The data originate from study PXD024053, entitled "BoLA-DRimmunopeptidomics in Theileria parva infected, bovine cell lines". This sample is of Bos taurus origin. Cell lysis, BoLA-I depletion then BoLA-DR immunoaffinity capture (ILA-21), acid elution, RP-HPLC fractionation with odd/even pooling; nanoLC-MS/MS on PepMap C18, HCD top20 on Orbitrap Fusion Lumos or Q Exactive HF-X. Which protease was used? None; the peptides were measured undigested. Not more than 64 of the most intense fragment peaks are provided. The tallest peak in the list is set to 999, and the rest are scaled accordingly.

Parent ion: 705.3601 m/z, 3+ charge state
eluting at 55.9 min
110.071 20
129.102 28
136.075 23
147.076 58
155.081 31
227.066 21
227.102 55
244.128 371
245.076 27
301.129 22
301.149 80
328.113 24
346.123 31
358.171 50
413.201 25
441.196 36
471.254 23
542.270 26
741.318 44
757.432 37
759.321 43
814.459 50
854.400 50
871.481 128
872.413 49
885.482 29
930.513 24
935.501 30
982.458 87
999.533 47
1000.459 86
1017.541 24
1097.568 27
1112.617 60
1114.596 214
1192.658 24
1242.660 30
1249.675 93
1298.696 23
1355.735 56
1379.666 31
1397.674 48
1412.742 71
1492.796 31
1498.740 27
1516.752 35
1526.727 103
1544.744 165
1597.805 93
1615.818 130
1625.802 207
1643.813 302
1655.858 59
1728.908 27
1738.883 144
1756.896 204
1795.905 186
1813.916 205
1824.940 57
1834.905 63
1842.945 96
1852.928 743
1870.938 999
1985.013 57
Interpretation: EDTIYHLQPSGRFVIGGPQ
Certainty: 99%
Could also be: n/a
PTMs: none | Molecular formula: C95H144N26O29 | Calculated monoisotopic mass: 2113.0593 Da | Error: -0.4 ppm | Cleavages seen: 17 of 18 | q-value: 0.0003 | Residues the ladder does not order: G11-R12
Annotated peaks: 110.071 (immonium H); 136.075 (immonium Y); 147.076 (y1); 155.081 (internal GP); 227.066 (b2-H2O); 227.102 (y2-NH3); 244.128 (y2); 245.076 (b2); 301.129 (internal YH); 301.149 (y3); 328.113 (b3-H2O); 346.123 (b3); 358.171 (y4); 441.196 (b4-H2O); 471.254 (y5); 542.270 (internal YHLQ); 741.318 (b6-H2O); 759.321 (b6); 854.400 (b7-H2O); 872.413 (b7); 930.513 (y9); 935.501 (y17(2+)); 982.458 (b8-H2O); 999.533 (y10-H2O); 1017.541 (y10); 1097.568 (y11-NH3); 1114.596 (y11); 1242.660 (y12); 1355.735 (y13); 1379.666 (b12-H2O); 1397.674 (b12); 1492.796 (y14); 1516.752 (a13); 1526.727 (b13-H2O); 1544.744 (b13); 1615.818 (a14); 1625.802 (b14-H2O); 1643.813 (b14); 1655.858 (y15); 1728.908 (a15); 1738.883 (b15-H2O); 1756.896 (b15); 1795.905 (b16-H2O); 1813.916 (b16); 1842.945 (a17); 1852.928 (b17-H2O); 1870.938 (b17); 1985.013 (y18)